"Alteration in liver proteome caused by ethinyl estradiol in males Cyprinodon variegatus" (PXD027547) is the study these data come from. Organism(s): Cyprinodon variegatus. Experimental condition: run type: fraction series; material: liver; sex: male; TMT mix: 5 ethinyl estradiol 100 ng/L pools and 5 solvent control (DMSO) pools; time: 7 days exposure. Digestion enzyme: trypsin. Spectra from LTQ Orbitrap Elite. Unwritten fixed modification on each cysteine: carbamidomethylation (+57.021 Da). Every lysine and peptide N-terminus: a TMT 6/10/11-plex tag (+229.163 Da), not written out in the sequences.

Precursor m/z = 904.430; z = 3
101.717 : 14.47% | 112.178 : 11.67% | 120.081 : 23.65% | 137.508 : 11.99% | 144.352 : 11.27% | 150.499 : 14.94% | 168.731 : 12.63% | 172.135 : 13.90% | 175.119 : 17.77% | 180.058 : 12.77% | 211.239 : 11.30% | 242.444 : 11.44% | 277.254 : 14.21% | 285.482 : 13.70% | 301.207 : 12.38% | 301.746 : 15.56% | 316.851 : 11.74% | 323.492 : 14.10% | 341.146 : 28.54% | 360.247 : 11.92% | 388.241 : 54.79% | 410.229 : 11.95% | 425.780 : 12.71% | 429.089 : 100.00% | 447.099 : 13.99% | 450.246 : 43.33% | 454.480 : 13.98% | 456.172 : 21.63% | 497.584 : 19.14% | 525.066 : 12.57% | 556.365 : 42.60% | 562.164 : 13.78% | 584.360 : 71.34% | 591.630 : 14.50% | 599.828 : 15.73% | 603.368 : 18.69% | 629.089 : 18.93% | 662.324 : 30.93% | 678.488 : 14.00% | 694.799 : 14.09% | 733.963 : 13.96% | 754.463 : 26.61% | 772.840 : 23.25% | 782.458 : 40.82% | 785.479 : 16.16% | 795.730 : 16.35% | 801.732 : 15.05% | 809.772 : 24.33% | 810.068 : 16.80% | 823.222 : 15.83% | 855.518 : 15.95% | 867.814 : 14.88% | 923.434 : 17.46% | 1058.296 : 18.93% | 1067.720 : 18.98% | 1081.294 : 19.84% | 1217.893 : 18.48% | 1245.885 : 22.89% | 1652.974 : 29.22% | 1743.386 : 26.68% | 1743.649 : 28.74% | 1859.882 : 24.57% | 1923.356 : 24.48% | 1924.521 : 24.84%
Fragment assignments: {"Imm-F": 120.081, "y1": 175.119, "b1": 301.207, "internal PGAD": 341.146, "a2": 360.247, "b2": 388.241, "y3": 450.246, "internal PGADD": 456.172, "a4": 556.365, "b4": 584.360, "y5": 662.324, "a6": 754.463, "b6": 782.458, "y7": 923.434}
Call: ASPVPTPGADDTFTSDNFPDFQR
ID confidence: very likely, 90%
Competing matches: none
PTMs: only the fixed ones | Explained intensity: 33%